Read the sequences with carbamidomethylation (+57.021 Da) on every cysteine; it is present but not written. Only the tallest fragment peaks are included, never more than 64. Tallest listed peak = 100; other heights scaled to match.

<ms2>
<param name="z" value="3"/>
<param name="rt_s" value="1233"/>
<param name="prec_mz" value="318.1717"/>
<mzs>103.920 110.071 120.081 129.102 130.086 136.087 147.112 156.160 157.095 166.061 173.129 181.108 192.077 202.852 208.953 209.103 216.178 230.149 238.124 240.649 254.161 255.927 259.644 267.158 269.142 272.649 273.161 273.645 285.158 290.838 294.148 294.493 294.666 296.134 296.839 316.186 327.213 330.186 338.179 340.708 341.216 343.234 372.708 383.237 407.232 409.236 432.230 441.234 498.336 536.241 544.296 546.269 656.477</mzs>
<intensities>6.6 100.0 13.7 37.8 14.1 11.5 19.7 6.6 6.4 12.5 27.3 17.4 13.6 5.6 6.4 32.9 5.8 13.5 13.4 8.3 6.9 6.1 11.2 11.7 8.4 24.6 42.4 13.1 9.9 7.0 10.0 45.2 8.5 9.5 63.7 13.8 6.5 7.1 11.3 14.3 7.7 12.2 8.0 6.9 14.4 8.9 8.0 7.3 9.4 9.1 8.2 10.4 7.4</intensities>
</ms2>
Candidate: AHSIHIM(+15.99)K
Certainty: high
Not ruled out: none found
Mods: oxidation on M7; Calculated monoisotopic mass: 951.4960 Da; Error: -2.9 ppm; Neutral mass: 951.493 Da; Order not fixed by the main ion series: none
Ions assigned: imm(H) = 110.071 | y1-H2O = 129.102 | y1-NH3 = 130.086 | y1 = 147.112 | a2 = 181.108 | b2 = 209.103 | y2-CH4SO = 230.149 | y4-CH4SO 2+ = 240.649 | y4 2+ = 272.649 | b5 2+ = 273.645 | y2 = 294.148 | y7 3+ = 294.493 | b3 = 296.134 | prec-CH4SO 3+ = 296.839 | b6 2+ = 330.186 | y6-CH4SO 2+ = 340.708 | y3-CH4SO = 343.234 | y6 2+ = 372.708 | y3 = 407.232 | y7-CH4SO 2+ = 409.236 | y7-H2O 2+ = 432.230 | y7 2+ = 441.234 | y4 = 544.296 | b5 = 546.269

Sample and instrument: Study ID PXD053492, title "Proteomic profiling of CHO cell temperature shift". Sample source (organism): Cricetulus griseus. Recorded for this sample: strain: CHO-K1 (monoclonal antibody producing); material: cells; medium: SFM-II; treatment: 37 °C (no shift). The protein sample was treated with trypsin for digestion. Instrument: Orbitrap Eclipse; fragmentation: HCD.